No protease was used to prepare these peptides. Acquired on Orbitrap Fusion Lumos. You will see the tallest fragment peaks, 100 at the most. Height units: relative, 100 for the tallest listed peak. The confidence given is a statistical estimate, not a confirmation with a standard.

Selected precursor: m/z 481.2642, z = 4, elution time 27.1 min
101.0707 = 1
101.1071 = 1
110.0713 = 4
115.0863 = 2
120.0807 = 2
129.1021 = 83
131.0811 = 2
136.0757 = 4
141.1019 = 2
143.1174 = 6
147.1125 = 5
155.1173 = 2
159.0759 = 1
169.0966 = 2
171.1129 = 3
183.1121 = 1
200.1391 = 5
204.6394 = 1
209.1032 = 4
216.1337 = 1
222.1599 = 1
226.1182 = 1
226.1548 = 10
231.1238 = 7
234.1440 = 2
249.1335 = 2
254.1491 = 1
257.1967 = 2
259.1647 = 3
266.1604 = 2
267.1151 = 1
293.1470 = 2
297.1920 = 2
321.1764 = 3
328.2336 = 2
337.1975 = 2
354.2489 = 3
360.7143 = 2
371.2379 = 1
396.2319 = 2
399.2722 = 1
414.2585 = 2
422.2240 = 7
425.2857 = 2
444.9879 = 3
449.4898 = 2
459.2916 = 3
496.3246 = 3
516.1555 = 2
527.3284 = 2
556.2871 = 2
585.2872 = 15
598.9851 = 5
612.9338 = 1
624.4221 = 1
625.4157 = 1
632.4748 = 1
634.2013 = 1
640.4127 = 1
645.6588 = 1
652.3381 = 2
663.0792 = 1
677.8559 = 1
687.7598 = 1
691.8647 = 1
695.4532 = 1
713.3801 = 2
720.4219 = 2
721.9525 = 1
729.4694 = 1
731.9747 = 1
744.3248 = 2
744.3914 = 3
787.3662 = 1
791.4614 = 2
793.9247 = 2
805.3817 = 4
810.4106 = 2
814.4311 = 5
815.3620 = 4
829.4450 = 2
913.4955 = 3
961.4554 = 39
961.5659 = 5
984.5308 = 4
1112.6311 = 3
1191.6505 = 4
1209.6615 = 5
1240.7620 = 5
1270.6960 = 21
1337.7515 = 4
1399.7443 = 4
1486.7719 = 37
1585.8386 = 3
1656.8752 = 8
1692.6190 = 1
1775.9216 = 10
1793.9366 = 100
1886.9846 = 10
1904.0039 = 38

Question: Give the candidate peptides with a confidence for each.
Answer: KHAVSEGTKAVTKYTSSK
P(correct): 99%

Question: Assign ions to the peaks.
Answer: {"y1": 147.1125, "y2": 234.1440, "y3": 321.1764, "y4": 422.2240, "y5": 585.2872, "y5++": 293.1470, "y6": 713.3801, "y7": 814.4311, "y8": 913.4955, "y9": 984.5308, "y10": 1112.6311, "y12": 1270.6960, "y13": 1399.7443, "y14": 1486.7719, "y15": 1585.8386, "y16": 1656.8752, "y17": 1793.9366, "b2": 266.1604, "b3": 337.1975, "b6": 652.3381, "b8": 810.4106, "b12": 1209.6615, "b13": 1337.7515, "b17": 1775.9216, "y1-H2O": 129.1021, "y2-H2O": 216.1337, "y13-NH3++": 691.8647, "b2-NH3": 249.1335, "b12-H2O": 1191.6505, "a1": 101.1071, "int. GT-CO": 131.0811, "int. AV-CO": 143.1174, "int. GT": 159.0759, "int. AV": 171.1129, "int. KA": 200.1391, "int. HA": 209.1032, "immonium H": 110.0713, "immonium Y": 136.0757}

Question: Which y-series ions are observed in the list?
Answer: y1, y2, y3, y4, y5, y6, y7, y8, y9, y10, y12, y13, y14, y15, y16 and y17.

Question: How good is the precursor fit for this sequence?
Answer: The m/z should be 481.2640 in theory, so the error is +0.4 ppm.